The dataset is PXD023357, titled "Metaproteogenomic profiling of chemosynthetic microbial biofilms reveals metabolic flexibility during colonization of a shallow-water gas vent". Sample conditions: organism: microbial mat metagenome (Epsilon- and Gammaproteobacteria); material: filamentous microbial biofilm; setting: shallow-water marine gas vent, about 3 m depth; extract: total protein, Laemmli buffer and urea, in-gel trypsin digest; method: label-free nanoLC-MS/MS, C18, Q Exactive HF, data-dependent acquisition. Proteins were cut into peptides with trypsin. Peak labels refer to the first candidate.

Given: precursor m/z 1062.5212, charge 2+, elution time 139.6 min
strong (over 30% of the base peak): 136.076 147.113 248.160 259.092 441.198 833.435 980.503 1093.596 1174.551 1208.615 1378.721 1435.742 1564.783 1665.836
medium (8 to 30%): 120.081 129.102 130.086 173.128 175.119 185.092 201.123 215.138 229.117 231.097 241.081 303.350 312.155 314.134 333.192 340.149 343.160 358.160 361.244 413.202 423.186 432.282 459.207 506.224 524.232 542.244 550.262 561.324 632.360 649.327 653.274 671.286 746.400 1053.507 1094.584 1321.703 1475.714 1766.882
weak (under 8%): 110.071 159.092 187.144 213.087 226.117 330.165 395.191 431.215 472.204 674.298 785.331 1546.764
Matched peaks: 147.113 (y1 +K), 248.160 (y2 +T), 361.244 (y3 +L), 432.282 (y4 +A), 561.324 (y5 +E), 632.360 (y6 +A), 746.400 (y7 +N), 833.435 (y8 +S), 980.503 (y9 +F), 1093.596 (y10 +I), 1208.615 (y11 +D), 1321.703 (y12 +L), 1378.721 (y13 +G), 1435.742 (y14 +G), 1564.783 (y15 +E), 1665.836 (y16 +T), 1766.882 (y17 +T), 259.092 (b2 +EE), 358.160 (b3 +V), 459.207 (b4 +T), 129.102 (y1-H2O), 130.086 (y1-NH3), 1546.764 (y15-H2O), 241.081 (b2-H2O), 340.149 (b3-H2O), 441.198 (b4-H2O), 542.244 (b5-H2O), 671.286 (b6-H2O), 785.331 (b8-H2O), 231.097 (a2), 330.165 (a3), 431.215 (a4), 1053.507 (prec-H2O^2), 173.128 (internal-VT-CO), 187.144 (internal-LT-CO), 201.123 (internal-VT), 215.138 (internal-LT), 229.117 (internal-EV), 343.160 (internal-GGLD), 120.081 (imm F)
Shortlist:
1. EEVTTEGGLDIFSNAEALTK | almost certain, 99%
Modifications: none; Chemical formula: C91H146N22O36; Calculated monoisotopic mass: 2123.0270 Da; Precursor error: +0.4 ppm; Matched intensity: 74%; Neutral mass: 2123.028 Da; Residues whose order the peaks leave open: none